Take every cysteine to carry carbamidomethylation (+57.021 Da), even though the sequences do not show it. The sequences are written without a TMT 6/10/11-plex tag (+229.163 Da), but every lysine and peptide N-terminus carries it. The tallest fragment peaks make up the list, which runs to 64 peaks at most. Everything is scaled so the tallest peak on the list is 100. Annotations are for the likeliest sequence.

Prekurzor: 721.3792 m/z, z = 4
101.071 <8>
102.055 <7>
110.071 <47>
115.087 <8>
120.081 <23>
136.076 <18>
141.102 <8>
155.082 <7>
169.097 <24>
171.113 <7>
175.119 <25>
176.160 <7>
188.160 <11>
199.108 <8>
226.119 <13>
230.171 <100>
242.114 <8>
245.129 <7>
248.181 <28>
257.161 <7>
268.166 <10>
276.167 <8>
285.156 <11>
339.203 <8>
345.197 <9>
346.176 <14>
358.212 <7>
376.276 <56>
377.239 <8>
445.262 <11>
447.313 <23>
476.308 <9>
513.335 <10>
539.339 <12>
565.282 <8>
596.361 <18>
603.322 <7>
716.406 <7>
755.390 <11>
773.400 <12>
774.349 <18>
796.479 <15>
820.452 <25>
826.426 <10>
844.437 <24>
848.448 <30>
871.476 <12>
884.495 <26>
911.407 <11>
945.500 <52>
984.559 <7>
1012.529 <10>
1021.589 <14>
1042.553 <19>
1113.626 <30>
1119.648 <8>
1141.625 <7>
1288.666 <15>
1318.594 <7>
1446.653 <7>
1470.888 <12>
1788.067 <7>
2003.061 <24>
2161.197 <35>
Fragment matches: 175.119 = y1, 603.322 = y6, 716.406 = y7, 884.495 = y9, 1288.666 = y13, 445.262 = b3, 773.400 = b7, 844.437 = b8, 1012.529 = b10, 755.390 = b7-H2O, 826.426 = b8-H2O, 101.071 = Imm-Q, 136.076 = Imm-Y, 230.171 = intact tag
Call: ASGPSGSAPAVAAAAAQPGSYPALSAQAAR
Chance of being right: 0.90
Modifications: only the fixed ones
Molecular formula: C121[13C]4H201N36[15N]O41
Share of listed intensity explained: 27%
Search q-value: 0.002
Protein: Acetyl-coenzyme A synthetase 2-like, mitochondrial (ACSS1, Q9NUB1)
Location: 38-67

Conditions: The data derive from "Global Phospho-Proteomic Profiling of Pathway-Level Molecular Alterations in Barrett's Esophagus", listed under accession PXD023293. The sample originates from Homo sapiens. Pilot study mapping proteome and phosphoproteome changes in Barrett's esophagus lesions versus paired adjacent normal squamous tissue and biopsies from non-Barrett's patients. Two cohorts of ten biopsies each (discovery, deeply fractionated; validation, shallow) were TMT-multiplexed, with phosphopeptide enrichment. Conditions of this sample: material: esophageal biopsy; multiplexed: Barrett's esophagus, paired adjacent normal and non-Barrett's control biopsies. Proteins were proteolysed with trypsin. Instrument = Q Exactive HF-X. Fragments with a clear isotope pattern were recalculated as singly charged ions.